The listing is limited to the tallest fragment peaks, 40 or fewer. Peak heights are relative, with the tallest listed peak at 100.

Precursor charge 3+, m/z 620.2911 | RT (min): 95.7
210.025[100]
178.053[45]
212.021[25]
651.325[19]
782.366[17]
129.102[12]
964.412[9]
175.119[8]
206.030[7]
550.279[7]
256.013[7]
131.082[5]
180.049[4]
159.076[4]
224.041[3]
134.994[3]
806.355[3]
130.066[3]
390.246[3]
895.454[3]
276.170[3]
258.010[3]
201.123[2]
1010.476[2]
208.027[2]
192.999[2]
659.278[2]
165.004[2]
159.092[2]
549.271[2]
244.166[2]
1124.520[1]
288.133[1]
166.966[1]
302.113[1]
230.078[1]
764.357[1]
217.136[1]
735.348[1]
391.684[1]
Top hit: GTFKDWNDLMTC(+57.02)SKR
How sure: 0.99
PTMs: carbamidomethylation on C12 | Calculated mass: 1857.8502 Da | Precursor error: +0.7 ppm | From protein: Small ribosomal subunit protein mS41 (LtaPh_3306500, A0A640KQY2) | Position in protein: 75-89 | Protein's organism: Leishmania tarentolae | Neutral mass: 1857.851 Da | Order not fixed by the main ion series: G1-T2, F3-D5, S13-K14
What each peak is: a2 131.082; b2 159.076; imm(W) 159.092; y1 175.119; b3-H2O 288.133; y3 390.246; y6²⁺ 391.684; b5 549.271; y4 550.279; y5 651.325; b6 735.348; y6-H2O 764.357; y6 782.366; y7 895.454; b8 964.412; y8 1010.476; y9 1124.520

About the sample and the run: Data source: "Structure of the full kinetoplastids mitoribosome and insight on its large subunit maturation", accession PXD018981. The study's record names Leishmania tarentolae and Trypanosoma cruzi cruzi. Enzymatic digestion was performed using trypsin. The mass spectrometer was Q Exactive.